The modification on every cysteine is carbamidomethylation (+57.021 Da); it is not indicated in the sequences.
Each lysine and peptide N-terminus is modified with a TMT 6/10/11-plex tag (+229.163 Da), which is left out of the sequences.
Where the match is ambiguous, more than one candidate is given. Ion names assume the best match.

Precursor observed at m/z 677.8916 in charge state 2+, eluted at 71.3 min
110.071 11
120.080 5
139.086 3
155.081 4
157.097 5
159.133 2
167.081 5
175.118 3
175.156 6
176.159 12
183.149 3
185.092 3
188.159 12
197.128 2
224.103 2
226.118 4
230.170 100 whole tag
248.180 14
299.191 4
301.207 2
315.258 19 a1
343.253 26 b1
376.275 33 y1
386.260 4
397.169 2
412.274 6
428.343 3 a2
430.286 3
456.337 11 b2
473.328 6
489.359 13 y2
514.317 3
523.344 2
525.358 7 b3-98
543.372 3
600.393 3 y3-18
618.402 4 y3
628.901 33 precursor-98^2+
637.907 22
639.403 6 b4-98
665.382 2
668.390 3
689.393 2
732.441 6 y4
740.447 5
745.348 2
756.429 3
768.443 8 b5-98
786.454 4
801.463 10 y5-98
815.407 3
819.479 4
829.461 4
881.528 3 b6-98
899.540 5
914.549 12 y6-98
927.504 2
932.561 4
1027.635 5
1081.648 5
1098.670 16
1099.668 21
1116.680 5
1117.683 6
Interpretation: LLS[+79.9663]NELK (very high)
Calculated mass: 1353.7675 Da; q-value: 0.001; Residues whose order the peaks leave open: none

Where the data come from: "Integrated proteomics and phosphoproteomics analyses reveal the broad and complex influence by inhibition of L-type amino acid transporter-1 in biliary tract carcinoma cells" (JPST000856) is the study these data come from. Organism: Homo sapiens. Recorded for this sample: strain: KKU-213; material: biliary tract cancer cells; extract: IMAC phosphopeptide enrichment. Digestion of the proteins employed trypsin. MS instrument: Q Exactive.